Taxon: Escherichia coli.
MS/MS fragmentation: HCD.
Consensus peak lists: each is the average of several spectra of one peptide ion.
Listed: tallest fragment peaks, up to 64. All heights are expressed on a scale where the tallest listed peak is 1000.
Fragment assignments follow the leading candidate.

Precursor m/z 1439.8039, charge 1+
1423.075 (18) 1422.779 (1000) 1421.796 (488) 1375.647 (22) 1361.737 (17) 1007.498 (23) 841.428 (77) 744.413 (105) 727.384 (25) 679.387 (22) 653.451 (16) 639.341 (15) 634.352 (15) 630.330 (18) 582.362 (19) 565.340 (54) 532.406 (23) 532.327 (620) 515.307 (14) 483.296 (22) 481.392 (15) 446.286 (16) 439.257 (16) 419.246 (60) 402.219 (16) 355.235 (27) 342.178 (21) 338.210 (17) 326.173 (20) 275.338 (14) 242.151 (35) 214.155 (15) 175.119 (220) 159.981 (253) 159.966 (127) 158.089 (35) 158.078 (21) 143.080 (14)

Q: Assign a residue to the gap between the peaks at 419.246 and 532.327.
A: The separation is 113.081, consistent with leucine or isoleucine (L/I) at residue mass 113.084.

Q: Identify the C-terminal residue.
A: Residue: arginine (R).

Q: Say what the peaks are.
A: 175.12 -> y1 +R | 419.25 -> y3 +LM | 532.33 -> y4 +I | 744.41 -> y6 +PD | 242.15 -> b2 +QL | 355.24 -> b3 +I | 483.30 -> b4 +Q | 582.36 -> b5 +V | 727.38 -> y6-17 | 841.43 -> y7-17 | 679.39 -> b6-17 | 214.16 -> a2 | 1421.80 -> prec-18 | 1422.78 -> prec-17 | 326.17 -> int. PDI | 342.18 -> int. QVN | 439.26 -> int. PDIL

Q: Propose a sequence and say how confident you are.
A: QLIQVNPDILMR - 0.99